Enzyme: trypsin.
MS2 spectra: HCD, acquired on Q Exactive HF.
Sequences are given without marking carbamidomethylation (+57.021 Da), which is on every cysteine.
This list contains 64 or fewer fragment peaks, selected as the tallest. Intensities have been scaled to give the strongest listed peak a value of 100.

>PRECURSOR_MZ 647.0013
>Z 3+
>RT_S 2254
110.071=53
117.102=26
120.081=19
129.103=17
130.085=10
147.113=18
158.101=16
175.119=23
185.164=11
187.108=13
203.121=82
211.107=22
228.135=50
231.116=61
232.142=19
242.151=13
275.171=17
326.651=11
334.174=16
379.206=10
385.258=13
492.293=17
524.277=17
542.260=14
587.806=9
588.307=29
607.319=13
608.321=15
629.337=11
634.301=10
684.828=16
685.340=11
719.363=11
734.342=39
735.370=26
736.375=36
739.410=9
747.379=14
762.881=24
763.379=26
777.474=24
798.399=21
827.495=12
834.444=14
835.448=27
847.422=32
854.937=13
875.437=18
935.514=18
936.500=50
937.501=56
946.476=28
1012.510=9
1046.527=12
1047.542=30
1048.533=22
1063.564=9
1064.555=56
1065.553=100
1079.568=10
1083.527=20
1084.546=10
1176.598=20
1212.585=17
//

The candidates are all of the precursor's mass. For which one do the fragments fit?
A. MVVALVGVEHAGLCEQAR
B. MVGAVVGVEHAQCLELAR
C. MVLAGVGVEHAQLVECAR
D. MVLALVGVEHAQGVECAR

C
Ion types: b and y; matched: 4 for A, 4 for B, 13 for C and 7 for D.

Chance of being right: 99%
Peak annotations: 110.071 imm H, 175.119 y1, 203.121 a2, 231.116 b2, 242.151 internal LAG, 587.806 b12-H2O++, 634.301 y5, 747.379 y6, 762.881 y14++, 763.379 y14++ iso1, 798.399 y15++, 847.422 b16++, 854.937 y16++, 875.437 y7, 946.476 y8, 1064.555 b11, 1083.527 y9, 1212.585 y10
Another precursor seems to contribute: VQQTVQDLFGR, 2+, precursor 645.84. Ions: 228.135 b2, 232.142 y2, 379.206 y3, 492.293 y4, 607.319 y5, 834.444 y7